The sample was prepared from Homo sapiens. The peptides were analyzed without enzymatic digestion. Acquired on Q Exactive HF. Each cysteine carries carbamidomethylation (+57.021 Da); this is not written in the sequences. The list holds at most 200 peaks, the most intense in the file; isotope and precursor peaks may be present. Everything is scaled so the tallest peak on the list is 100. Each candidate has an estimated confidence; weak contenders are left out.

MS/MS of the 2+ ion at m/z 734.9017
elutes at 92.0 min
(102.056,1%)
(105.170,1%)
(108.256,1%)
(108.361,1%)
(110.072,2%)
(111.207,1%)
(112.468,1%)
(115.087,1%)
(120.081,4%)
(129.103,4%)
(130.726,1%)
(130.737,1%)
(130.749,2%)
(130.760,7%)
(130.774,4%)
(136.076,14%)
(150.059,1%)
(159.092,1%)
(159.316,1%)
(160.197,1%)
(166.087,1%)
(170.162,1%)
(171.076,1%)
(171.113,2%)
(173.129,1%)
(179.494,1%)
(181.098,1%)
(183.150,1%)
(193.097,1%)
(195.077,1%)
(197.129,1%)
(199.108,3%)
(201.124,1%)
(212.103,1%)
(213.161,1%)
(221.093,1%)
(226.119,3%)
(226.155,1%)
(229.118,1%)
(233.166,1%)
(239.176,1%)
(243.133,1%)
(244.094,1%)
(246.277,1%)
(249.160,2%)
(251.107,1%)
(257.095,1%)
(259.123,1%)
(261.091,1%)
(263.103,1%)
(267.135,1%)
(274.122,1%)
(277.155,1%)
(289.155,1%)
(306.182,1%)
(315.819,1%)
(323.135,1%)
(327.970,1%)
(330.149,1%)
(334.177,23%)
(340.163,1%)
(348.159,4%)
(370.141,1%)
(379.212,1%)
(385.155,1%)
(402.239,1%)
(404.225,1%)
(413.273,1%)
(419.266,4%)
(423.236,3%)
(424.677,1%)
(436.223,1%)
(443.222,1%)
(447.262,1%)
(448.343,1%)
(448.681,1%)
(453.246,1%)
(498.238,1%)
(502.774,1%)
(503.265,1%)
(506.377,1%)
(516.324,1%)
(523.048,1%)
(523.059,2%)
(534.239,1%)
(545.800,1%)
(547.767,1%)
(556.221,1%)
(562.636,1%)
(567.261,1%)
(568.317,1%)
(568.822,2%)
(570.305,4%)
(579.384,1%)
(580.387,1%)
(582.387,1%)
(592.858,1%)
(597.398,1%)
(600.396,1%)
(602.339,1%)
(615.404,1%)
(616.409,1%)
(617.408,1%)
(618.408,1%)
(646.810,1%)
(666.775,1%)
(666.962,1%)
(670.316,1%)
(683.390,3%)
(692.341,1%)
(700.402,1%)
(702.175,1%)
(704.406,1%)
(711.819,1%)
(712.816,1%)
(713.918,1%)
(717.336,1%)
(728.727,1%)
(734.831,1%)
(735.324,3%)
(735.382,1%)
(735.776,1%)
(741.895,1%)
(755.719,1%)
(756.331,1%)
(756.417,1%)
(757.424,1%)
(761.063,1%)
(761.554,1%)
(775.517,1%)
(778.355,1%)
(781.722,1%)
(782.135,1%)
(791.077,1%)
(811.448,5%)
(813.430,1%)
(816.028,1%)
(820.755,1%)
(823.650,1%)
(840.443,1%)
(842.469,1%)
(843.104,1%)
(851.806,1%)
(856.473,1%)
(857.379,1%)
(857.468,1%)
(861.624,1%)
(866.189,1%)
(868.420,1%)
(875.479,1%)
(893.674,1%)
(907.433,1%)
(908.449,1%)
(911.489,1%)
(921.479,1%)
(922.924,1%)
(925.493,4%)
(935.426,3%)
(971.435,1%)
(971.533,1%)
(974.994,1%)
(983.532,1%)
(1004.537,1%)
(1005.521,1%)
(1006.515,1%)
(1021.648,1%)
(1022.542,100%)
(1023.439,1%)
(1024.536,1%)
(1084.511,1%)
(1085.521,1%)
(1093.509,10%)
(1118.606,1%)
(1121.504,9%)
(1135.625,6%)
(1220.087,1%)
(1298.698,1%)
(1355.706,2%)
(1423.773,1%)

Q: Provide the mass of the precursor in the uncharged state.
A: 1467.789 Da, obtained as 2 × (m/z − 1.00728).

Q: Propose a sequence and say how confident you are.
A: LGYLPNQLFRTF
Assignment confidence: 99%

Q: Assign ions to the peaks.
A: 166.087 y1, 267.135 y2, 423.236 y3, 570.305 y4, 683.390 y5, 811.448 y6, 925.493 y7, 1022.542 y8, 1135.625 y9, 568.317 y9^2, 1298.698 y10, 1355.706 y11, 171.113 b2, 334.177 b3, 447.262 b4, 1004.537 y8-18, 1005.521 y8-17, 502.774 y8-18^2, 503.265 y8-17^2, 1118.606 y9-17, 306.182 a3, 419.266 a4, 193.097 int(GY-28), 212.103 int(PN), 221.093 int(GY), 249.160 int(YL-28), 277.155 int(YL), 340.163 int(PNQ), 453.246 int(LPNQ), 756.417 int(PNQLFR), 120.081 imm. F, 136.076 imm. Y, 757.424 int(PNQLFR) iso1, 1006.515 y8-17 iso1

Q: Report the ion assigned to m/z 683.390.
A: m/z 683.390 corresponds to y5, i.e. the last 5 residues (LFRTF), charge 1+.

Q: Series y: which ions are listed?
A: y1, y2, y3, y4, y5, y6, y7, y8, y9, y10 and y11.

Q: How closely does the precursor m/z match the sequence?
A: With a calculated m/z of 734.9010, the error comes to +1.0 ppm.

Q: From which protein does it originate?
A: ATP-dependent RNA helicase DDX1 (DDX1, Q92499), residues 729 to 740.